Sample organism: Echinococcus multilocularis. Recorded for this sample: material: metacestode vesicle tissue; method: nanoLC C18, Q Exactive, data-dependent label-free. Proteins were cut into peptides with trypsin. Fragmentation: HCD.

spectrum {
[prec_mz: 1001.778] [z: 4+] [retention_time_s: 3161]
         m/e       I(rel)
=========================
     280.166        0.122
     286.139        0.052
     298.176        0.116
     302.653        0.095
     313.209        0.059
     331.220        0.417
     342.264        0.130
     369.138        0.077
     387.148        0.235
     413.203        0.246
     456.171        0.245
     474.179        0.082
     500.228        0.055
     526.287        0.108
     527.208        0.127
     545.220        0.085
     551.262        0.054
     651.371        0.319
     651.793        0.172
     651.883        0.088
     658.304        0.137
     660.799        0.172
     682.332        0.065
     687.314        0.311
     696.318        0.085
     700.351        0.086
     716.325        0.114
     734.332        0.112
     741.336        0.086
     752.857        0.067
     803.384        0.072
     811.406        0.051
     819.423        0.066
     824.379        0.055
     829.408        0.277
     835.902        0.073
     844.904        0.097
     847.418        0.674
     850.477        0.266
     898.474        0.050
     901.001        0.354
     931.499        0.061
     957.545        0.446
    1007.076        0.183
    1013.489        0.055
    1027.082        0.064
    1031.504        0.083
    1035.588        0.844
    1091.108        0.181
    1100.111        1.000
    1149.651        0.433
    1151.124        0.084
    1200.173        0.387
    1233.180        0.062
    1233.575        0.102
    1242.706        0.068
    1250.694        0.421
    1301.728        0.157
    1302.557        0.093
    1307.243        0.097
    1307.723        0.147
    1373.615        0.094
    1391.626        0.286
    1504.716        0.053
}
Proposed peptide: IPSLDSSFPSSDSALTTVEGVITGIIDKLEFLQPDRR, favoured; PISLDSSFPSSDSALTTVEGVITGIIDKLEFLQPDRR, outside chance
These differ by one swap of neighbours.
Observed mass: 4003.083 Da
Annotation (first sequence):
  331.220 y2
  1301.728 y10
  651.371 y10++
  850.477 y14++
  901.001 y15++
  957.545 y16++
  1007.076 y17++
  1035.588 y18++
  1100.111 y19++
  1149.651 y20++
  1200.173 y21++
  1250.694 y22++
  1307.243 y23++
  298.176 b3
  526.287 b5
  700.351 b7
  847.418 b8
  1031.504 b10
  1391.626 b14
  1504.716 b15
  313.209 y2-H2O
  1027.082 y18-NH3++
  1091.108 y19-H2O++
  280.166 b3-H2O
  829.408 b8-H2O
  1013.489 b10-H2O
  1373.615 b14-H2O
  819.423 a8
  286.139 internal VEG
  387.148 internal PSSD
  413.203 internal PSLD
  474.179 internal PSSDS
  545.220 internal PSSDSA